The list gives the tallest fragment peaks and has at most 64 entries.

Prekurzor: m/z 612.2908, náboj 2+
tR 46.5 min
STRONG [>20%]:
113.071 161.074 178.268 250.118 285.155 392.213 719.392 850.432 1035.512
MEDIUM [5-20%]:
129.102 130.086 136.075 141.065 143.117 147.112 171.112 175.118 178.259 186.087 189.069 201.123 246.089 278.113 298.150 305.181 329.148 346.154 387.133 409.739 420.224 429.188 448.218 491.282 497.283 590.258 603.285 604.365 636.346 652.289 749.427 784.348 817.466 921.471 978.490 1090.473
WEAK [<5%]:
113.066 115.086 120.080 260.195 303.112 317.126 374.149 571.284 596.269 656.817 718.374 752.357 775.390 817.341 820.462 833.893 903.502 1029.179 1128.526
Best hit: GMGGAMDLVSSAK
Conf.: near certain
Mods: none
Chemical formula: C49H86N14O18S2
Theoretical neutral mass: 1222.5686 Da
Mass error: -1.3 ppm
Intensity explained: 49%
Bond coverage: 10 of 12
Observed mass: 1222.567 Da
Residues whose order the peaks leave open: G1-M2, S11-A12
Assigned peaks: y(1)-H2O 129.102; y(1)-NH3 130.086; y(1) 147.112; a(2) 161.074; int(GGA) 186.087; b(2) 189.069; y(2)-NH3 201.123; b(3) 246.089; b(4) 303.112; y(3) 305.181; int(MGGA) 317.126; a(5) 346.154; b(5) 374.149; y(4) 392.213; y(5) 491.282; precursor-H2O^2 603.285; y(6) 604.365; y(7) 719.392; y(8) 850.432; y(9) 921.471; y(10) 978.490; y(11) 1035.512

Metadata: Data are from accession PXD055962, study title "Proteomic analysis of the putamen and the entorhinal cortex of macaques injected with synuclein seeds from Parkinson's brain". Recorded for this sample: organism: Papio (baboon). Enzyme: trypsin. How were the spectra acquired? On Orbitrap Fusion Lumos, using HCD.